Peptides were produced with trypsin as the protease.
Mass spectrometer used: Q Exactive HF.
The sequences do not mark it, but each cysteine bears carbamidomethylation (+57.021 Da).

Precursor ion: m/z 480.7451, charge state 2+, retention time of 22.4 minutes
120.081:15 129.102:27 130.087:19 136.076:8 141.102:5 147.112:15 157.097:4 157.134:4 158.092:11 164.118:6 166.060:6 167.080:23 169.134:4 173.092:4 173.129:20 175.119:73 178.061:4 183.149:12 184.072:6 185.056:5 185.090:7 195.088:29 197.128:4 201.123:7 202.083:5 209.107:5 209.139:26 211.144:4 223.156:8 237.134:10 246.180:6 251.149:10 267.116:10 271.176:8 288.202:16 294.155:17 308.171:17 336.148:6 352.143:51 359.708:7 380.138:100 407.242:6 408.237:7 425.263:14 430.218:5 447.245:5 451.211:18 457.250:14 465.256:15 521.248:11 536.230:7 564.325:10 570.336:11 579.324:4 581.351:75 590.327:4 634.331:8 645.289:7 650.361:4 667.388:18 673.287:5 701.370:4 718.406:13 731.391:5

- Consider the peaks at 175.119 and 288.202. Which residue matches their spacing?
  Here the gap is 113.083, a match for leucine or isoleucine (L/I) with its residue mass of 113.084.

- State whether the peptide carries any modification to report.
  Yes, list cyclisation to pyroglutamate on the N-terminus.

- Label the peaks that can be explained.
  129.102 VG-28 internal, 157.097 VG internal, 158.092 y1-17, 175.119 y1, 195.088 GH internal, 209.139 HV-28 internal, 223.156 HL-28 internal, 237.134 HV internal, 251.149 HL internal, 271.176 y2-17, 288.202 y2, 294.155 HVG internal, 308.171 GHL internal, 352.143 a3, 359.708 y6^2, 380.138 b3, 407.242 VGHL internal, 408.237 y3-17, 425.263 y3, 465.256 y4-17, 536.230 b5, 564.325 y5-17, 581.351 y5, 645.289 a6, 673.287 b6, 718.406 y6

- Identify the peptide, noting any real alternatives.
  [Gln->pyro-Glu]-QMHVGHLR (prob. 99%)

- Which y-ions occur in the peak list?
  y1, y2, y3, y5 and y6.